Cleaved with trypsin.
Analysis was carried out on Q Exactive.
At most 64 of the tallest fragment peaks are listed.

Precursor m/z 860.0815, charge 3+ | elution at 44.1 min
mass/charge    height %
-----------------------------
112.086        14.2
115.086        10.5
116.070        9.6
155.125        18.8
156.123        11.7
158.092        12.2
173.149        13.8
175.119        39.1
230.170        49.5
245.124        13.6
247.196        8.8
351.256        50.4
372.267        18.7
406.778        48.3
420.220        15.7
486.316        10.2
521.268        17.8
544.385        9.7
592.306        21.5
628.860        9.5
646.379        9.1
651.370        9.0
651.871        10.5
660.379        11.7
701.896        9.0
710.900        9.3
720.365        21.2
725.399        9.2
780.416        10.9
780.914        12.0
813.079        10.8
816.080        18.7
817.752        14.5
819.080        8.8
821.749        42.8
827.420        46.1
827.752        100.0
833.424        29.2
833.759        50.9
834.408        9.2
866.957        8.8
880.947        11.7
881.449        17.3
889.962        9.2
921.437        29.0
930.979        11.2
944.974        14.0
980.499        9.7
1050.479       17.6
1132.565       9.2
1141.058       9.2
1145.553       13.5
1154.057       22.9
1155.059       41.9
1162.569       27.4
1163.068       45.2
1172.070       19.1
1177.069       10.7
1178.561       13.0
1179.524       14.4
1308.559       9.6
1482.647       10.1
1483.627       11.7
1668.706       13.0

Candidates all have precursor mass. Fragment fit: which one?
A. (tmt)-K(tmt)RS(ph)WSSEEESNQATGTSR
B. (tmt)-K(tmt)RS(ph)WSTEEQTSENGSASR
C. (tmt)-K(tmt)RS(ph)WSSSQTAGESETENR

A = (tmt)-K(tmt)RS(ph)WSSEEESNQATGTSR. The counts of b and y ions that match are 12 for A, 5 for B and 6 for C.

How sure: high
Peak assignments:
| m/z | ion |
|---|---|
| 175.119 | y1 |
| 420.220 | y4 |
| 521.268 | y5 |
| 592.306 | y6 |
| 720.365 | y7 |
| 834.408 | y8 |
| 921.437 | y9 |
| 1050.479 | y10 |
| 1179.524 | y11 |
| 1308.559 | y12 |
| 1668.706 | y15 |
| 372.267 | b2^2+ |
| 158.092 | y1-17 |
| 245.124 | y2-17 |
| 406.778 | b3-98^2+ |
| 651.370 | b7-98^2+ |
| 780.416 | b9-98^2+ |
| 880.947 | b11-98^2+ |
| 944.974 | b12-98^2+ |
| 980.499 | b13-98^2+ |
| 827.420 | prec-98^3+ |
| 112.086 | immonium R-17 |
| 230.170 | whole tag |
| 651.871 | b7-98^2+ iso1 |
| 780.914 | b9-98^2+ iso1 |
| 827.752 | prec-98^3+ iso1 |
| 881.449 | b11-98^2+ iso1 |